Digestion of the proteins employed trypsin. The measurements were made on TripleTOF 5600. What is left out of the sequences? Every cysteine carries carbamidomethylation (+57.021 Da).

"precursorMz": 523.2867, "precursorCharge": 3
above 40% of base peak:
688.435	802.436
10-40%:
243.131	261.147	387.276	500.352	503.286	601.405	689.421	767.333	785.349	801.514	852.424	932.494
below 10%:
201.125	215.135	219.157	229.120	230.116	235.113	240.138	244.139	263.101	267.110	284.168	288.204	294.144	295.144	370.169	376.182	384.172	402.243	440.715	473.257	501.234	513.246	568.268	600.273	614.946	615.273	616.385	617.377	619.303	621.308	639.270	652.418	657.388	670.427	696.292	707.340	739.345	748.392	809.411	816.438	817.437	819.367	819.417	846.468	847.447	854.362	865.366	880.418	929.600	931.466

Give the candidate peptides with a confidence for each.
- HEKEDGAISTLVIR - 99%

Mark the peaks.
y2 = 288.204 | y3 = 387.276 | y4 = 500.352 | y5 = 601.405 | y6 = 688.435 | y7 = 801.514 | b2 = 267.110 | b5 = 639.270 | b6 = 696.292 | b7 = 767.333 | b7^2+ = 384.172 | b8 = 880.418 | b8^2+ = 440.715 | y6-H2O = 670.427 | a8 = 852.424 | int(IS) = 201.125